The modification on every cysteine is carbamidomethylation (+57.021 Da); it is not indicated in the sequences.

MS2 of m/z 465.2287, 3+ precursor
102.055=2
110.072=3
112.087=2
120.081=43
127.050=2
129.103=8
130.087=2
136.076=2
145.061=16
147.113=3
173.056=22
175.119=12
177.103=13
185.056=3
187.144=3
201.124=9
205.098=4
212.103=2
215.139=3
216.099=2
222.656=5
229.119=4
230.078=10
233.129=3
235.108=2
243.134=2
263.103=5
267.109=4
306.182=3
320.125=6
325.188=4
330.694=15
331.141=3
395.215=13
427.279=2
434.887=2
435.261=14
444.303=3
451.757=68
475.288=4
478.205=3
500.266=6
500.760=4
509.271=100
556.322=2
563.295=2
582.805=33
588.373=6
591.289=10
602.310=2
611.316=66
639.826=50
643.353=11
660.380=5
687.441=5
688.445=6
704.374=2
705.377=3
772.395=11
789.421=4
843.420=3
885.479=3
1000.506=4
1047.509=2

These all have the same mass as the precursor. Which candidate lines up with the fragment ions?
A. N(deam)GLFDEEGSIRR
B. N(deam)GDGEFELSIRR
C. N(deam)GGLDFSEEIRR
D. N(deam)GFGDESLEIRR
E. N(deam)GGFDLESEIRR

The answer is N(deam)GGFDLESEIRR, option E. The number of matched b and y ions is 7 for A, 6 for B, 10 for C, 9 for D and 14 for E.

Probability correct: 0.99
Peak labels: 509.271 y8++, 451.757 y7++, 611.316 y10++, 639.826 y11++, 120.081 imm(F), 582.805 y9++, 173.056 b2, 145.061 a2, 330.694 y5++, 177.103 internal-GF-CO, 395.215 y6++, 175.119 y1, 772.395 y6-NH3, 643.353 y5-NH3, 230.078 b3, 201.124 internal-DL-CO, 320.125 internal-GFD, 500.266 y8-H2O++, 222.656 y3++, 263.103 internal-FD, 660.380 y5, 1000.506 y8-NH3, 229.119 internal-DL, 789.421 y6, 500.760 y8-NH3++, 205.098 internal-GF, 885.479 y7-NH3, 215.139 internal-LE-CO, 444.303 y3, 235.108 internal-FD-CO, 427.279 y3-NH3, 112.087 imm(R-NH3), 102.055 imm(E), 556.322 y4-NH3, 602.310 y10-H2O++, 243.134 internal-LE